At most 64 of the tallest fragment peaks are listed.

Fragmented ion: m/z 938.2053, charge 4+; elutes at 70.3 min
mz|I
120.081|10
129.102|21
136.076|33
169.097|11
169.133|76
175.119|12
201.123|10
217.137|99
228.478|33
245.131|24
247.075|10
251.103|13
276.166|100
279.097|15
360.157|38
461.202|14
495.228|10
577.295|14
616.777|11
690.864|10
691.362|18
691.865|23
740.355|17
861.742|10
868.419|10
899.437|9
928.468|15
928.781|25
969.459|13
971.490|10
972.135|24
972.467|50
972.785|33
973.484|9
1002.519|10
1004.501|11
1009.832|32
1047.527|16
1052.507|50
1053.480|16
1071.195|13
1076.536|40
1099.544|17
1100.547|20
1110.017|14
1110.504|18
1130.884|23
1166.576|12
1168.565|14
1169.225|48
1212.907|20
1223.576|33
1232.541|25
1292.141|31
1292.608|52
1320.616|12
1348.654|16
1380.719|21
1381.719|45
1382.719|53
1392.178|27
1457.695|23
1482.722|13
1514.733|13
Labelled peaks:
175.119  y1
276.166  y2
577.295  y5
740.355  y6
868.419  y7
969.459  y8
1482.722  y13
1052.507  y18++
1110.017  y19++
1166.576  y20++
1223.576  y21++
861.742  y22+++
1348.654  y23++
899.437  y23+++
1392.178  y24++
1457.695  y25++
972.135  y25+++
1009.832  y26+++
1047.527  y27+++
1076.536  y28+++
1130.884  y29+++
1169.225  y30+++
1212.907  y31+++
245.131  b2
360.157  b3
1514.733  b13-NH3
217.137  a2
201.123  internal SL
247.075  internal MD
251.103  internal YS
279.097  internal DY
136.076  imm. Y
972.467  y25+++ isotope
Possible peptides: {"IMDYSLLMSIHNIDHAQREPLSSETQYSVDTR": "99%"}
Modified residues: none
Molecular formula: C160H253N45O55S2
Calculated mass: 3748.7825 Da
Precursor error: +2.6 ppm
Cleavages seen: 21 of 31
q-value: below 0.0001
Neutral mass: 3748.792 Da
Residues whose order the peaks leave open: H15-E19, P20-E24, S28-D30

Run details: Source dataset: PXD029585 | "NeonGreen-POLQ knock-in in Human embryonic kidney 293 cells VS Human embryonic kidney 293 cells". Sample organism: Homo sapiens. Experimental condition: strain: HEK-293T; material: nuclear extract; extract: mNeonGreen-Trap immunoprecipitation. Protease: trypsin. Spectra were recorded on Orbitrap Exploris 480 using HCD fragmentation.